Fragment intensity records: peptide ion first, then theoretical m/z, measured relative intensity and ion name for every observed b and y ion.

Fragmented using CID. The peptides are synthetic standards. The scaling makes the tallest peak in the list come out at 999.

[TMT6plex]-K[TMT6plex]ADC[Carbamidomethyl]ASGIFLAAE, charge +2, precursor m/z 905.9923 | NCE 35
403.219 = 10 <y4>; 546.300 = 20 <b6++>; 550.287 = 10 <y5>; 574.810 = 170 <b7++>; 587.428 = 20 <b1>;
631.352 = 380 <b8++>; 704.887 = 779 <b9++>; 761.429 = 849 <b10++>; 773.492 = 130 <b3>; 796.947 = 999 <b11++>;
832.466 = 410 <b12++>; 1004.560 = 30 <b5>; 1038.492 = 20 <y10>; 1091.592 = 20 <b6>; 1148.613 = 30 <b7>;
1261.698 = 120 <b8>; 1408.766 = 40 <b9>; 1521.850 = 10 <b10>

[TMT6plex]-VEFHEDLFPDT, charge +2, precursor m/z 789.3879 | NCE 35
332.145 = 380 <y3>; 436.229 = 30 <b5++>; 458.281 = 60 <b2>; 479.214 = 130 <y4>; 493.743 = 350 <b6++>;
550.285 = 649 <b7++>; 560.751 = 20 <y9++>; 592.298 = 30 <y5>; 605.350 = 30 <b3>; 623.819 = 490 <b8++>;
672.345 = 100 <b9++>; 707.325 = 50 <y6>; 729.859 = 470 <b10++>; 742.409 = 100 <b4>; 836.367 = 20 <y7>;
871.451 = 60 <b5>; 973.426 = 20 <y8>; 986.478 = 80 <b6>; 1099.562 = 230 <b7>; 1120.495 = 20 <y9>;
1246.631 = 999 <b8>

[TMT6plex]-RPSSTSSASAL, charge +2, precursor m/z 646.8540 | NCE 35
203.139 = 20 <y2>; 379.722 = 10 <b5++>; 386.271 = 70 <b1>; 423.238 = 20 <b6++>; 466.754 = 150 <b7++>;
483.324 = 10 <b2>; 502.272 = 320 <b8++>; 545.788 = 999 <b9++>; 581.307 = 829 <b10++>; 758.436 = 10 <b5>;
845.468 = 20 <b6>; 907.437 = 40 <y10>; 932.500 = 40 <b7>; 1003.537 = 100 <b8>; 1090.569 = 60 <b9>;
1161.606 = 30 <b10>

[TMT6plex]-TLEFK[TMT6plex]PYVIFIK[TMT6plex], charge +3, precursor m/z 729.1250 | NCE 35
331.218 = 100 <b1>; 375.260 = 30 <y4++>; 376.276 = 380 <y1>; 444.302 = 80 <b2>; 489.360 = 310 <y2>;
506.326 = 20 <y6++>; 539.339 = 999 <b5++>; 554.852 = 50 <y7++>; 573.345 = 290 <b3>; 587.865 = 70 <b6++>;
636.428 = 559 <y3>; 669.397 = 759 <b7++>; 718.931 = 559 <b8++>; 720.413 = 410 <b4>; 733.481 = 40 <y8++>;
749.512 = 529 <y4>; 775.473 = 789 <b9++>; 807.015 = 400 <y9++>; 848.581 = 509 <y5>; 871.536 = 180 <y10++>;
905.550 = 200 <b11++>; 928.078 = 350 <y11++>; 1011.644 = 50 <y6>; 1077.671 = 80 <b5>; 1108.697 = 500 <y7>;
1436.855 = 20 <b8>; 1549.939 = 20 <b9>

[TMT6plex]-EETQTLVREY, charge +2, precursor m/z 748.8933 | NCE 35
311.124 = 10 <y2>; 359.213 = 270 <b1>; 467.225 = 140 <y3>; 488.255 = 400 <b2>; 566.293 = 120 <y4>;
589.303 = 160 <b3>; 593.835 = 999 <b8++>; 658.356 = 589 <b9++>; 679.377 = 110 <y5>; 717.362 = 320 <b4>;
780.425 = 160 <y6>; 818.409 = 400 <b5>; 908.484 = 190 <y7>; 931.493 = 539 <b6>; 1009.531 = 539 <y8>;
1030.562 = 460 <b7>; 1138.574 = 350 <y9>; 1186.663 = 10 <b8>

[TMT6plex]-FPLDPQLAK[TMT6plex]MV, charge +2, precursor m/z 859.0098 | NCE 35
377.239 = 160 <b1>; 474.291 = 10 <b2>; 508.312 = 10 <y7++>; 587.375 = 40 <b3>; 606.385 = 40 <y3>;
670.894 = 40 <y10++>; 677.422 = 50 <y4>; 702.402 = 939 <b4>; 734.950 = 90 <b9++>; 790.506 = 40 <y5>;
800.470 = 150 <b10++>; 927.514 = 10 <b6>; 1015.617 = 999 <y7>; 1040.598 = 10 <b7>; 1111.635 = 10 <b8>;
1130.644 = 40 <y8>; 1340.781 = 330 <y10>

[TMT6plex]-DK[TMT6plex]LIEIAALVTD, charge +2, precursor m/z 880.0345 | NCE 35
345.197 = 20 <b1>; 585.879 = 90 <b6++>; 621.397 = 180 <b7++>; 656.916 = 869 <b8++>; 702.403 = 10 <y7>;
713.458 = 999 <b9++>; 762.992 = 490 <b10++>; 813.516 = 170 <b11++>; 815.539 = 90 <b3>; 831.446 = 20 <y8>;
928.623 = 20 <b4>; 1057.614 = 20 <y10>; 1170.750 = 30 <b6>; 1241.787 = 20 <b7>; 1312.824 = 20 <b8>;
1414.872 = 10 <y11>; 1425.908 = 10 <b9>

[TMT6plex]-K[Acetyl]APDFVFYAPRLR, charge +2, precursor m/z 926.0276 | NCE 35
400.276 = 300 <b1>; 444.304 = 10 <y3>; 465.268 = 10 <b6++>; 471.313 = 270 <b2>; 541.357 = 40 <y4>;
584.835 = 80 <y9++>; 612.394 = 60 <y5>; 620.334 = 10 <b8++>; 683.393 = 999 <b4>; 690.875 = 10 <y11++>;
726.393 = 60 <y12++>; 775.457 = 50 <y6>; 782.430 = 60 <b11++>; 830.461 = 90 <b5>; 838.972 = 110 <b12++>;
929.529 = 40 <b6>; 1021.594 = 50 <y8>; 1076.598 = 40 <b7>; 1168.663 = 819 <y9>; 1239.661 = 60 <b8>;
1310.698 = 100 <b9>; 1380.742 = 150 <y11>; 1451.779 = 60 <y12>; 1563.852 = 30 <b11>; 1676.936 = 70 <b12>

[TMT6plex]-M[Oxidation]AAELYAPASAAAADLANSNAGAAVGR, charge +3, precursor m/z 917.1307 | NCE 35
301.174 = 43 <y7++>; 331.209 = 101 <y3>; 358.196 = 14 <y8++>; 377.206 = 72 <b1>; 402.246 = 159 <y4>;
448.243 = 29 <b2>; 473.283 = 232 <y5>; 494.252 = 29 <y11++>; 519.280 = 58 <b3>; 530.305 = 275 <y6>;
550.794 = 14 <y12++>; 601.342 = 217 <y7>; 608.307 = 29 <y13++>; 643.826 = 101 <y14++>; 648.322 = 130 <b4>;
679.345 = 43 <y15++>; 714.863 = 116 <y16++>; 715.385 = 348 <y8>; 750.382 = 87 <y17++>; 761.406 = 246 <b5>;
793.898 = 116 <y18++>; 802.417 = 304 <y9>; 829.416 = 159 <y19++>; 877.943 = 246 <y20++>; 924.470 = 405 <b6>;
987.497 = 319 <y11>; 994.993 = 145 <y22++>; 995.507 = 999 <b7>; 1051.535 = 87 <y23++>; 1092.560 = 87 <b8>;
1100.581 = 130 <y12>; 1116.056 = 72 <y24++>; 1151.575 = 72 <y25++>; 1163.597 = 116 <b9>; 1187.093 = 87 <y26++>;
1215.608 = 116 <y13>; 1250.629 = 217 <b10>; 1286.645 = 101 <y14>; 1321.666 = 101 <b11>; 1357.682 = 43 <y15>;
1392.703 = 101 <b12>; 1428.719 = 29 <y16>; 1463.740 = 58 <b13>; 1534.777 = 87 <b14>; 1586.788 = 14 <y18>;
1649.804 = 43 <b15>; 1657.825 = 14 <y19>; 1762.888 = 14 <b16>; 1833.925 = 29 <b17>

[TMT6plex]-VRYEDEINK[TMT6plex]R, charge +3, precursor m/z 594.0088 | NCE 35
175.119 = 10 <y1>; 266.692 = 30 <y2++>; 380.256 = 220 <y4++>; 444.777 = 999 <y5++>; 446.740 = 120 <b5++>;
485.340 = 20 <b2>; 502.290 = 130 <y6++>; 566.812 = 20 <y7++>; 567.803 = 10 <b7++>; 624.825 = 10 <b8++>;
648.403 = 20 <b3>; 726.394 = 10 <y9++>; 777.446 = 50 <b4>; 803.454 = 80 <b9++>; 888.546 = 20 <y5>;
892.473 = 340 <b5>; 1021.515 = 50 <b6>

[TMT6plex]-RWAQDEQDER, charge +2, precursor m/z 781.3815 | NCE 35
304.162 = 630 <y2>; 386.271 = 41 <b1>; 419.188 = 27 <y3>; 443.740 = 82 <b5++>; 547.247 = 82 <y4>;
572.351 = 27 <b2>; 588.749 = 14 <y9++>; 629.804 = 137 <b8++>; 643.388 = 14 <b3>; 676.290 = 630 <y5>;
694.326 = 123 <b9++>; 771.446 = 137 <b4>; 791.317 = 27 <y6>; 886.473 = 739 <b5>; 919.375 = 14 <y7>;
990.412 = 27 <y8>; 1015.516 = 82 <b6>; 1143.574 = 27 <b7>; 1176.492 = 110 <y9>; 1258.601 = 999 <b8>;
1387.644 = 82 <b9>